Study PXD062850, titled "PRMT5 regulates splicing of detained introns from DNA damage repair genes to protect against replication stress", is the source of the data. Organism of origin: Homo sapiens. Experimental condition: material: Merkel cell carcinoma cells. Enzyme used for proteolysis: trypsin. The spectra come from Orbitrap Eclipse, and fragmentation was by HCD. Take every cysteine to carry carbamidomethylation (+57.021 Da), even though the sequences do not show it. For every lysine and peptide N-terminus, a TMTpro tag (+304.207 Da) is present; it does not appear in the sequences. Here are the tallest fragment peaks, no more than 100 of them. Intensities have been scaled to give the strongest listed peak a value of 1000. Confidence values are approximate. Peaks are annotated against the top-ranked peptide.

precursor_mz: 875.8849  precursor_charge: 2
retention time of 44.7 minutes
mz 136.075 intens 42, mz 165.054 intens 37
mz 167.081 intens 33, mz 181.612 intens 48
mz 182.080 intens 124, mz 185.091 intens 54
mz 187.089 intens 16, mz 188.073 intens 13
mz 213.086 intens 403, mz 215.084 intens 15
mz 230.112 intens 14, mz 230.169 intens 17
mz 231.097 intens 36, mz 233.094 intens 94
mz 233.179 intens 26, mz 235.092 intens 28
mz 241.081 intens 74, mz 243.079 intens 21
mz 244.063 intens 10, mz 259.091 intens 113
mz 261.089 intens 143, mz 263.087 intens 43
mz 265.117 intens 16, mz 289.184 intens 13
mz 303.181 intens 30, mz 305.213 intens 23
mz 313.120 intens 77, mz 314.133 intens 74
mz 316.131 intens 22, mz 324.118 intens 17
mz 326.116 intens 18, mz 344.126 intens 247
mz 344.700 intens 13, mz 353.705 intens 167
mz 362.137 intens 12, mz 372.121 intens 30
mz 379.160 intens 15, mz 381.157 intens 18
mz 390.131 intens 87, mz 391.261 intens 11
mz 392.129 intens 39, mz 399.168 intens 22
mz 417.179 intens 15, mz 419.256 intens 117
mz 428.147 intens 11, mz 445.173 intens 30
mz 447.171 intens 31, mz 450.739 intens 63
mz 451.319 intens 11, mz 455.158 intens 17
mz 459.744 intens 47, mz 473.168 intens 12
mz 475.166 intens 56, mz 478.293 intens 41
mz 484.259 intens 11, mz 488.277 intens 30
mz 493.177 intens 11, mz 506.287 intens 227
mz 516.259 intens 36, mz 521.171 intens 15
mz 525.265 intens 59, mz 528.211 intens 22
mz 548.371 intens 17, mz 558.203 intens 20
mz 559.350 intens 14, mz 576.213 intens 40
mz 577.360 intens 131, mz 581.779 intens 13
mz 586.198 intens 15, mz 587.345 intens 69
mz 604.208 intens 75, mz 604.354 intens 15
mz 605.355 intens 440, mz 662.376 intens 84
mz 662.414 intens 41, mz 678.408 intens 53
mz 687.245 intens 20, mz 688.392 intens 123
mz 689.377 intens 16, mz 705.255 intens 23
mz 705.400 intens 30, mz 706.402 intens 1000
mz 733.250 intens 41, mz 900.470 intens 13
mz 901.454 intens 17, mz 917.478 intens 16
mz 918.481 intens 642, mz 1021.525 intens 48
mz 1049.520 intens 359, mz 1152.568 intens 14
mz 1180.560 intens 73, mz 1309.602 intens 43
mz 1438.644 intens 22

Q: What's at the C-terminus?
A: That is tyrosine (Y).

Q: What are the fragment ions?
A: 136.075 -> imm Y, 182.080 -> y1+, 185.091 -> int. PD-CO, 213.086 -> int. PD, 231.097 -> int. EE-CO, 233.094 -> int. ME-CO, 235.092 -> int. MM-CO, 241.081 -> int. EE-H2O, 243.079 -> int. ME-H2O, 259.091 -> int. EE, 261.089 -> int. ME, 263.087 -> int. MM, 305.213 -> cleaved tag, 313.120 -> y2+, 314.133 -> int. TPD, 344.126 -> int. PDM, 372.121 -> int. MEE-H2O, 390.131 -> int. MEE, 391.261 -> a1+, 392.129 -> int. MME, 419.256 -> b1+, 445.173 -> int. TPDM, 475.166 -> int. PDMM, 478.293 -> a2+, 488.277 -> b2-H2O+, 506.287 -> b2+, 521.171 -> int. MMEE, 577.360 -> a3+, 587.345 -> b3-H2O+, 604.208 -> int. PDMME, 605.355 -> b3+, 678.408 -> a4+, 688.392 -> b4-H2O+, 689.377 -> b4-NH3+, 706.402 -> b4+, 733.250 -> int. PDMMEE, 900.470 -> b6-H2O+, 901.454 -> b6-NH3+, 918.481 -> b6+, 1021.525 -> a7+, 1049.520 -> b7+, 1152.568 -> a8+, 1180.560 -> b8+, 1309.602 -> b9+, 1438.644 -> b10+

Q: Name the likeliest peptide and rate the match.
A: {"NSVTPDMMEEMY": "99%"}

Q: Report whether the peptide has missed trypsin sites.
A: Zero missed sites.

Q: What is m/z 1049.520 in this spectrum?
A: m/z 1049.520: b7+, the first 7 residues (NSVTPDM), charge 1+.

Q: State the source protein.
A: Large ribosomal subunit protein uL18 (RPL5, P46777), residues 229 to 240.